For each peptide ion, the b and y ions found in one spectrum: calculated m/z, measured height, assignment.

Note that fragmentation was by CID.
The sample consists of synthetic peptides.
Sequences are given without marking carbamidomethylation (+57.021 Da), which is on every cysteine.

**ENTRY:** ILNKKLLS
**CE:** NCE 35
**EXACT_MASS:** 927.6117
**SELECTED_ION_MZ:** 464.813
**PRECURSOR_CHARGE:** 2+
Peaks
[219.134,11] <y2>
[227.175,44] <b2>
[299.208,4] <b5^2+>
[332.218,2] <y3>
[341.218,9] <b3>
[351.729,47] <y6^2+>
[355.750,9] <b6^2+>
[408.271,82] <y7^2+>
[412.292,81] <b7^2+>
[460.313,4] <y4>
[469.313,4] <b4>
[588.408,19] <y5>
[597.408,96] <b5>
[702.451,100] <y6>
[710.492,35] <b6>
[815.535,11] <y7>
[823.576,4] <b7>

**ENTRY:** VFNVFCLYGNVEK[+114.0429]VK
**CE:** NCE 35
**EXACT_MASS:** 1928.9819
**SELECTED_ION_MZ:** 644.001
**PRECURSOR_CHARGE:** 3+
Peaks
[246.181,2] <y2>
[247.144,11] <b2>
[358.719,2] <y5^2+>
[361.187,11] <b3>
[415.740,2] <y6^2+>
[444.251,5] <y7^2+>
[460.255,12] <b4>
[488.319,6] <y3>
[525.783,7] <y8^2+>
[582.325,7] <y9^2+>
[607.324,8] <b5>
[617.362,23] <y4>
[662.340,7] <y10^2+>
[716.430,5] <y5>
[735.874,47] <y11^2+>
[767.354,4] <b6>
[785.408,18] <y12^2+>
[830.473,6] <y6>
[842.430,100] <y13^2+>
[842.911,90] <b13^2+>
[880.439,7] <b7>
[887.495,11] <y7>
[892.445,2] <b14^2+>
[915.964,14] <y14^2+>
[1043.502,2] <b8>
[1050.558,5] <y8>
[1163.642,1] <y9>
[1214.566,1] <b10>

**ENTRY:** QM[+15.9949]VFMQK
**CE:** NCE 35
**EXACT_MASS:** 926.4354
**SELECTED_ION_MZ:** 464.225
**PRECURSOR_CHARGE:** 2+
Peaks
[147.113,5] <y1>
[275.171,18] <y2>
[276.101,8] <b2>
[277.144,2] <y4^2+>
[375.170,3] <b3>
[400.196,41] <y6^2+>
[406.212,70] <y3>
[522.238,1] <b4>
[553.280,100] <y4>
[652.349,40] <y5>
[653.279,13] <b5>
[781.337,4] <b6>
[799.384,2] <y6>